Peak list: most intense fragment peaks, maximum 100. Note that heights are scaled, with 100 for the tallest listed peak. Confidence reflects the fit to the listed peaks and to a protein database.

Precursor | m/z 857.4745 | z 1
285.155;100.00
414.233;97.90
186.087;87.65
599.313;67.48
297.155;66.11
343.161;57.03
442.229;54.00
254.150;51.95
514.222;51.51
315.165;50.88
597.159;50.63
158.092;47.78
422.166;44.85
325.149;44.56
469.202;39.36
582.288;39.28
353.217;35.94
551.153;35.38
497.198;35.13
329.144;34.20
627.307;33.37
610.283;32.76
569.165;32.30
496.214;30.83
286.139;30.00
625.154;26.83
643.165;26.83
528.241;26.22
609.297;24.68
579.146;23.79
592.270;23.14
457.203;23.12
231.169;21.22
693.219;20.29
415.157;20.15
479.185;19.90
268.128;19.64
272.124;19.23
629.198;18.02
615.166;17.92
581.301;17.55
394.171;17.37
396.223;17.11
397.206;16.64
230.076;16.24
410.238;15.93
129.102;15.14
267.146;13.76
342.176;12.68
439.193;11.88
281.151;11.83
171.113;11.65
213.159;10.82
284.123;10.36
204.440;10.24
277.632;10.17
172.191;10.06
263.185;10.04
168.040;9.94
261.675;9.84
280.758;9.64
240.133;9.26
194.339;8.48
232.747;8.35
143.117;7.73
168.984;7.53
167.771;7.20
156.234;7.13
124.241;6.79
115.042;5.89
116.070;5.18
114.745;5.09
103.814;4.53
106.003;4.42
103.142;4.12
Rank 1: NAVGDGIVL, near certain
Mods: none | Formula: C37H64N10O13 | Precursor mass error: +2.1 ppm | Backbone bonds with an ion: 6 of 8 | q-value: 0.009 | Source protein: Plastin-2 (LCP1, P13796) | Protein positions: 155-163 | Observed mass: 856.467 Da | Order taken from the database: N1-A2, V8-L9
Explained peaks: 158.092 (a2); 186.087 (b2); 213.159 (y2-H2O); 230.076 (int. GDG); 231.169 (y2); 272.124 (int. VGD); 285.155 (b3); 286.139 (int. DGI); 325.149 (b4-NH3); 329.144 (int. VGDG); 342.176 (b4); 343.161 (int. AVGD); 439.193 (b5-H2O); 457.203 (b5); 496.214 (b6-H2O); 497.198 (b6-NH3); 514.222 (b6); 599.313 (a7); 609.297 (b7-H2O); 610.283 (b7-NH3); 627.307 (b7)

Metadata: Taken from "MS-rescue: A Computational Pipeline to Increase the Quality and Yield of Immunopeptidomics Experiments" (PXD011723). Sample: Homo sapiens. Sample details: strain: Jurkat; material: cells; health: T-cell acute lymphoblastic leukemia; treatment: lysis with sodium deoxycholate; dose: 0.25% (w/v); extract: HLA class I immunoprecipitation (W6/32); fraction: pooled odd fractions. Keep in mind that nobody digested this sample with a protease before measuring it. Spectra were acquired on Orbitrap Fusion Lumos.